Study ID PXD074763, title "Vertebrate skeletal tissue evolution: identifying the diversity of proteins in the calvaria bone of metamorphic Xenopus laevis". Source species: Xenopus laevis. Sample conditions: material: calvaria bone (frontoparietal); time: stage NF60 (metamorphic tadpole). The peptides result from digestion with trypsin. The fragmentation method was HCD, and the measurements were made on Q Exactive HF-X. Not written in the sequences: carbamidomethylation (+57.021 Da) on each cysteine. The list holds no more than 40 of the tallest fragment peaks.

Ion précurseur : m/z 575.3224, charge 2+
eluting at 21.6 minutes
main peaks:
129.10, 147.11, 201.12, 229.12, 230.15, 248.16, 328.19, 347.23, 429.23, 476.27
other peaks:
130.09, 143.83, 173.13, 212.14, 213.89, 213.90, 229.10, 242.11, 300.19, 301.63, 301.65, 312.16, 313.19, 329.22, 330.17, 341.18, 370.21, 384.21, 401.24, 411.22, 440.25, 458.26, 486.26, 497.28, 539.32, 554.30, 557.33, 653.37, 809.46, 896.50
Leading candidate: VGPSGVVGPAGPR (0.85)
Mass error: +0.0 ppm
Explained intensity: 10%
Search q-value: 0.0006
Observed mass: 1148.630 Da
Residues the ladder does not order: V1-P3, G5-V6, P9-R13
Fragment matches: 129.10 a2, 653.37 b8, 554.30 y6, 809.46 y9, 497.28 b6, 896.50 y10, 341.18 b4, 313.19 a4